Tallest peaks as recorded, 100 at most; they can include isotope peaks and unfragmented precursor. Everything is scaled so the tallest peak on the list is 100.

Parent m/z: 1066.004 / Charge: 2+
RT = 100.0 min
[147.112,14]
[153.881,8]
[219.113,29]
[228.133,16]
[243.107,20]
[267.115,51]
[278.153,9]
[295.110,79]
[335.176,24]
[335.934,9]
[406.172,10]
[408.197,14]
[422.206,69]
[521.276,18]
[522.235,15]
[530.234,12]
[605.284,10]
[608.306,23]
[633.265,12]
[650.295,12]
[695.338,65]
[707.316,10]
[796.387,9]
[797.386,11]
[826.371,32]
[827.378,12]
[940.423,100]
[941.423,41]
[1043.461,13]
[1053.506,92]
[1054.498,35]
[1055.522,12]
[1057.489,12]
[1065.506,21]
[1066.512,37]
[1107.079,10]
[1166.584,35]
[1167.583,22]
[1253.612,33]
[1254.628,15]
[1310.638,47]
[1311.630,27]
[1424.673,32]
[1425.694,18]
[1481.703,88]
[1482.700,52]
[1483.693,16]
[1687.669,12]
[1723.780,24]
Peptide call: YMINQGNGSIINMSSVSGMK
Probability correct: 99%
Calculated mass: 2129.9908 Da; Matched intensity: 81%; Protein: 3-oxoacyl-(Acyl-carrier-protein) reductase (BATR1942_00935, A0ABM5LTX5); Residues: 121-140; Neutral mass: 2129.993 Da; Residues whose order the peaks leave open: Y1-M2
Fragment assignments: 940.423 y9, 1053.506 y10, 1481.703 y15, 295.110 b2, 422.206 y4, 695.338 y7, 1482.700 y15 M+1, 267.115 a2, 1310.638 y13, 941.423 y9 M+1, 1166.584 y11, 1253.612 y12, 826.371 y8, 1424.673 y14, 1311.630 y13 M+1, 1723.780 y17, 335.176 y3, 608.306 y6, 1167.583 y11 M+1, 243.107 NQ internal, 521.276 y5, 228.133 IN internal, 1483.693 y15 M+2, 522.235 b4, 147.112 y1, 408.197 b3, 827.378 y8 M+1, 633.265 b5-NH3, 650.295 b5, 1057.489 prec-NH3(2+), 707.316 b6, 278.153 y2, 796.387 y16-H2O(2+)

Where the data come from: Origin (species): Bacillus atrophaeus ATCC 9372. The sample: strain: ATCC 9372; material: spores; extract: SDS-PAGE single band, trypsin digest. The protease here was trypsin. MS used: Q Exactive HF.